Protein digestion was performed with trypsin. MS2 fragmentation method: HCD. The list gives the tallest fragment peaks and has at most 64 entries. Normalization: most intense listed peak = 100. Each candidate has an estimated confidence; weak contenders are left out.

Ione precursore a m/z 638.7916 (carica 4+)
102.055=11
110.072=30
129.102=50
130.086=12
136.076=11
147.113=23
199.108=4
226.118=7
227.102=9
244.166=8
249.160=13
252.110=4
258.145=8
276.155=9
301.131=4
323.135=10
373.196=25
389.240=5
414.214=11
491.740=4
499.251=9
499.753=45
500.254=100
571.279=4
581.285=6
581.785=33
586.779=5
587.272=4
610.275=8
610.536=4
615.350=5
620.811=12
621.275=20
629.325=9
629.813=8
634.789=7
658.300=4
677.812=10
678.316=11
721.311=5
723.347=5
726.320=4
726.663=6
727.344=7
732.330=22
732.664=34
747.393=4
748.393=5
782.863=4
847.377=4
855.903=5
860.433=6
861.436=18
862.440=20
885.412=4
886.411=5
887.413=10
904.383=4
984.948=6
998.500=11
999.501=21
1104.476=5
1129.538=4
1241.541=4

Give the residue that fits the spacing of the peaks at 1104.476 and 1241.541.
The gap is 137.065, which matches histidine (H), residue mass 137.059.

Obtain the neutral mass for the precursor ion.
In daltons, 2551.137, from (m/z − 1.00728) × 4.

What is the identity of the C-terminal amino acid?
Lysine, K.

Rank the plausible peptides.
DNKPEEEEQVIHEDDERPSEK
Posterior probability: 0.99
Alternatives: n/a

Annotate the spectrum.
129.10: y1-H2O, 732.66: y18³⁺ isotope, 110.07: Imm-H, 373.20: y6²⁺, 147.11: y1, 732.33: y18³⁺, 621.28: y10²⁺, 130.09: y1-NH3, 678.32: y11²⁺ isotope, 102.06: Imm-E, 677.81: y11²⁺, 276.16: y2, 258.15: y2-H2O, 727.34: y12²⁺, 984.95: y16²⁺, 1104.48: y9, 855.90: y14²⁺, 847.38: y14-NH3²⁺, 904.38: b15²⁺, 782.86: y13-NH3²⁺, 1241.54: y10

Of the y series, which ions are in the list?
y1, y2, y6, y9, y10, y11, y12, y14, y16 and y18.